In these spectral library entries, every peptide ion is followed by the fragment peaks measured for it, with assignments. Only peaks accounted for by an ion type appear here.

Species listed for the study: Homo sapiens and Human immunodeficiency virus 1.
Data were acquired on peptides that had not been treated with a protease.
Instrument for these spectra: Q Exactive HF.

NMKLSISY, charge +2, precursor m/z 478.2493
1) 84.081 = 35 (imm. K-17)
2) 86.096 = 53 (imm. L/I)
3) 87.055 = 9 (a1)
4) 104.053 = 5 (imm. M)
5) 136.076 = 41 (imm. Y)
6) 173.128 = 4 (internal LS-28)
7) 182.081 = 100 (y1)
8) 201.123 = 7 (internal LS)
9) 218.096 = 15 (a2)
10) 246.091 = 7 (b2)
11) 251.103 = 9 (y2-18)
12) 269.113 = 65 (y2)
13) 357.159 = 6 (b3-17)
14) 442.303 = 6 (internal KLSI)
15) 469.260 = 5 (b4-18)
16) 470.243 = 5 (b4-17)
17) 487.270 = 8 (b4)
18) 556.292 = 10 (b5-18)
19) 574.302 = 11 (b5)
20) 687.386 = 6 (b6)
21) 710.409 = 9 (y6)
Conf.: 0.99